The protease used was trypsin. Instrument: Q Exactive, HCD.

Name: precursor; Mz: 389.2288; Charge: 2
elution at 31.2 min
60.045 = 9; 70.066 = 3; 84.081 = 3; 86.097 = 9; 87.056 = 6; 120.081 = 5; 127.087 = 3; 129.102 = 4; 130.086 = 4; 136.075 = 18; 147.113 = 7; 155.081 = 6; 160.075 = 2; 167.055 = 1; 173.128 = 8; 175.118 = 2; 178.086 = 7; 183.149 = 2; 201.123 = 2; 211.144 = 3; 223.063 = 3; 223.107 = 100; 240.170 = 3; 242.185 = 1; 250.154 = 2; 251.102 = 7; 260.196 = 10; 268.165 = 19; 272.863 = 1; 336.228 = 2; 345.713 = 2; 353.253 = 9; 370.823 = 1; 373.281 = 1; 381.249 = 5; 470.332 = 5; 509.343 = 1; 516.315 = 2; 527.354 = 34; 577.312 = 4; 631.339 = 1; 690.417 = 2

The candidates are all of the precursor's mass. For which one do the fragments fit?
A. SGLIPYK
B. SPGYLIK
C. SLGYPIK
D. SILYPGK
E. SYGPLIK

It is E, SYGPLIK. Matched fragment ions of the b and y series: 4 for A, 6 for B, 6 for C, 5 for D and 9 for E.

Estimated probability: 0.99
Peaks accounted for: a(1) (60.045), Imm-P (70.066), Imm-K-NH3 (84.081), Imm-L/I (86.097), internal GP-CO (127.087), y(1)-H2O (129.102), y(1)-NH3 (130.086), Imm-Y (136.075), y(1) (147.113), internal GP (155.081), internal PL-CO (183.149), internal PL (211.144), a(2) (223.107), y(2)-H2O (242.185), b(2) (251.102), y(2) (260.196), internal GPL (268.165), y(6)²⁺ (345.713), y(3) (373.281), internal GPLI (381.249), y(4) (470.332), y(5) (527.354), b(6) (631.339), y(6) (690.417)